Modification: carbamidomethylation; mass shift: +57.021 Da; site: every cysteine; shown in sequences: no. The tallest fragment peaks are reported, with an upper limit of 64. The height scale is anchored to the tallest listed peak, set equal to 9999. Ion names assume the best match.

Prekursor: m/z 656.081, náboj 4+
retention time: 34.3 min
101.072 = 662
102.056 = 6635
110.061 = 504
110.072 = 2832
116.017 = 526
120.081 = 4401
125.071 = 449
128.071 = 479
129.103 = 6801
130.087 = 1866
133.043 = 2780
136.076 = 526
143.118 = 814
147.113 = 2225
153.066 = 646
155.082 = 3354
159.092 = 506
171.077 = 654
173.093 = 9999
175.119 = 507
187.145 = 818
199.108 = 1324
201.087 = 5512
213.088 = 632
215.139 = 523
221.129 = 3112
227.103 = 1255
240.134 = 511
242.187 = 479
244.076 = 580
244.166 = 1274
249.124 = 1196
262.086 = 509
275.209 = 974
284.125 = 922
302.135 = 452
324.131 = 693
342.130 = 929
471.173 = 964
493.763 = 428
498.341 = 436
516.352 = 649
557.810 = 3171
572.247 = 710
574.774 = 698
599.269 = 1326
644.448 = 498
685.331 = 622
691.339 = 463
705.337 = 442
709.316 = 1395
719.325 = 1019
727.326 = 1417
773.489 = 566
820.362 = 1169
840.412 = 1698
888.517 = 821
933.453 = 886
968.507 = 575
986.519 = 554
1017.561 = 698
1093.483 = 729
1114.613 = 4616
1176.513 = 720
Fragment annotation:
ion	m/z
y1 +K	147.113
y2 +K	275.209
y4 +QI	516.352
y5 +K	644.448
y6 +E	773.489
y7 +D	888.517
y8 +E	1017.561
y9 +P	1114.613
y9 2+	557.810
b2 +AE	201.087
b3 +T	302.135
y1-H2O	129.103
y1-NH3	130.087
y4-H2O	498.341
b3-H2O	284.125
a2	173.093
TL-CO internal	187.145
PE-CO internal	199.108
TL internal	215.139
TF-CO internal	221.129
PE internal	227.103
IK internal	242.187
CT-H2O internal	244.076
TF internal	249.124
CT internal	262.086
HAD internal	324.131
PED internal	342.130
PEDE internal	471.173
PEDEK internal	599.269
PEDEKQ internal	727.326
immonium Q	101.072
immonium E	102.056
immonium H	110.072
immonium F	120.081
immonium C(cam)	133.043
Peptide matches:
1) AETFTFHADICTLPEDEKQIKK	0.90
PTMs: only the fixed ones
Elemental formula: C116H181N29O38S
Protein match: Albumin (ALB, P35747)
Protein positions: 527-548
Taxon: Equus caballus
Measured neutral mass: 2620.295 Da
Order taken from the database: A1-E2, F4-L13, Q19-I20

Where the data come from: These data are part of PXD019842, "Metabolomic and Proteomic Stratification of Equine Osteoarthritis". Organism: Equus caballus. Recorded for this sample: material: synovial fluid; extract: native (no depletion). Proteins were digested with trypsin. Measurements were performed with Q Exactive as the instrument.